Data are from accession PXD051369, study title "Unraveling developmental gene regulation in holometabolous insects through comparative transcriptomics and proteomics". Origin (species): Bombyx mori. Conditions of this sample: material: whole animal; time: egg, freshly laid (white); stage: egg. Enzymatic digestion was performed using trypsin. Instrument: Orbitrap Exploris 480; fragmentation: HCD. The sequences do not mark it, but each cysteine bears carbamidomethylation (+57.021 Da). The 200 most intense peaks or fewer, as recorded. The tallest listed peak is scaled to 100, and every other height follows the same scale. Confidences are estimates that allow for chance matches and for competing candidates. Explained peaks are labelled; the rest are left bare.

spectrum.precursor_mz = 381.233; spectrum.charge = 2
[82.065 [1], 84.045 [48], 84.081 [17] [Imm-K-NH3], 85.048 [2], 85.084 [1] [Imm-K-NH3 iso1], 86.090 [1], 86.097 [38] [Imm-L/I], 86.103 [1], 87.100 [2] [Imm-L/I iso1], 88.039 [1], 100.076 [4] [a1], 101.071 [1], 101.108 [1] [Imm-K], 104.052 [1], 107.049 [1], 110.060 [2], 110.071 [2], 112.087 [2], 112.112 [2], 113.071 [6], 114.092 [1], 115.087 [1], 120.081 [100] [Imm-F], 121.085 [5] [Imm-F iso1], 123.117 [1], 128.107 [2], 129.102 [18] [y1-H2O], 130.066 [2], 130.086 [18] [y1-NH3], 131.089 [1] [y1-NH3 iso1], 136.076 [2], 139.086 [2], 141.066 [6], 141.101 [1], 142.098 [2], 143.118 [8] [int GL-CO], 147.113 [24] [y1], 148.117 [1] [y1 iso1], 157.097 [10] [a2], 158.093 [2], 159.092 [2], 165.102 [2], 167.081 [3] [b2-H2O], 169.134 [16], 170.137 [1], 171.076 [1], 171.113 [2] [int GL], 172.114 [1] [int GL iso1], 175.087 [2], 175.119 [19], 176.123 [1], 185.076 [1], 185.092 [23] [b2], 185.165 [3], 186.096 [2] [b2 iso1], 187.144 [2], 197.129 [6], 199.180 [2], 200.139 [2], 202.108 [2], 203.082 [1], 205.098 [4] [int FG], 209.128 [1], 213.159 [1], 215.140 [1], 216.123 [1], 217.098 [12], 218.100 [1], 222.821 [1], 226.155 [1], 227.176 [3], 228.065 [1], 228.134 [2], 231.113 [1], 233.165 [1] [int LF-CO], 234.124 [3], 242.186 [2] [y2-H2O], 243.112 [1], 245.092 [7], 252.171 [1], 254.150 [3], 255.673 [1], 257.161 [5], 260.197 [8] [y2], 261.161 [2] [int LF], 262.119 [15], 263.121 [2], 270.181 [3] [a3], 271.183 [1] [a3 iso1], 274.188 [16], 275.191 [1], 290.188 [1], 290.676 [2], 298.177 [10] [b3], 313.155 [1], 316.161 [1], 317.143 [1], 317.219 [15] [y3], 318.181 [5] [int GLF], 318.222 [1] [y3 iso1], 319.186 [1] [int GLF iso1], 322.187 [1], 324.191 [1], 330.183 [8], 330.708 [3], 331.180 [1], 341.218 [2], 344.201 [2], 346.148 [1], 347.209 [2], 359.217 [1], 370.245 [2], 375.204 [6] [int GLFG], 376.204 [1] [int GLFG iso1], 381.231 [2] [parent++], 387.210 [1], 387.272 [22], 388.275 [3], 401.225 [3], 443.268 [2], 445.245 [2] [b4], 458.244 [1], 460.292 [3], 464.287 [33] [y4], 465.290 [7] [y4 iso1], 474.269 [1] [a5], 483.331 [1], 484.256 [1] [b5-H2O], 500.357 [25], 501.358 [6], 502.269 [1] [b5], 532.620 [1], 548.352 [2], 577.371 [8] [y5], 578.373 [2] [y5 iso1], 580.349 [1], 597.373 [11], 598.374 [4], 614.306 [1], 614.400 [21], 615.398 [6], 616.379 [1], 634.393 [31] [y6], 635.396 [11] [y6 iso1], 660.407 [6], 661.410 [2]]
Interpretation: [+26.0157]-TGLFGLK [80%]